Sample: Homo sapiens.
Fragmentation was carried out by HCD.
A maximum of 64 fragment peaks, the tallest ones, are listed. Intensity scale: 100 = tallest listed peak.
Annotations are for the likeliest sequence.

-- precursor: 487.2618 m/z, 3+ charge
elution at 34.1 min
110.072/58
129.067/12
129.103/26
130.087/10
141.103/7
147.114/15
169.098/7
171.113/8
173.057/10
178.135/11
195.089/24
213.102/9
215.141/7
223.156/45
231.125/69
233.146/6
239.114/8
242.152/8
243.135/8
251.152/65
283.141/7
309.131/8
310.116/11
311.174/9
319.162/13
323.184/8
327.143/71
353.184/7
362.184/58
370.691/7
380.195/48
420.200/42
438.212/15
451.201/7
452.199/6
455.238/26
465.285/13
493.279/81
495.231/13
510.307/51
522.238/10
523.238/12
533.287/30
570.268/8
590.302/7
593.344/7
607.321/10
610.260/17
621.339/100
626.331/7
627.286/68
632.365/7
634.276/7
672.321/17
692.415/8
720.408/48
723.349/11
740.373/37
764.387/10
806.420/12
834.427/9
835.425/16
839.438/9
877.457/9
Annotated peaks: b5 at 621.339; b4 at 493.279; y3 at 327.143; y6 at 627.286; b2 at 251.152; immonium H at 110.072; b3-H2O at 362.184; b3 at 380.195; b6 at 720.408; a2 at 223.156; y7 at 740.373; y4 at 455.238; internal-HG at 195.089; y6-NH3 at 610.260; y4-NH3 at 438.212; a4 at 465.285; y7-NH3 at 723.349; y3-NH3 at 310.116; y2-NH3 at 173.057; y8 at 839.438; b5²⁺ at 311.174; y5 at 570.268; internal-IE at 243.135; internal-LG at 171.113; y3-H2O at 309.131; internal-IQ at 242.152; a6 at 692.415; internal-KHG at 323.184; internal-IE-CO at 215.141; a5 at 593.344; y7²⁺ at 370.691
Best candidate: HIEIQVLGDKHGN (firm)
Molecular formula: C63H102N20O20; Matched intensity: 65%; Backbone bonds with an ion: 9 of 12; Source protein: Propionyl-CoA carboxylase alpha chain, mitochondrial (PCCA, P05165); Position in protein: 269-281; Taxon: Homo sapiens; Observed mass: 1458.764 Da; Order not fixed by the main ion series: H1-I2, H11-N13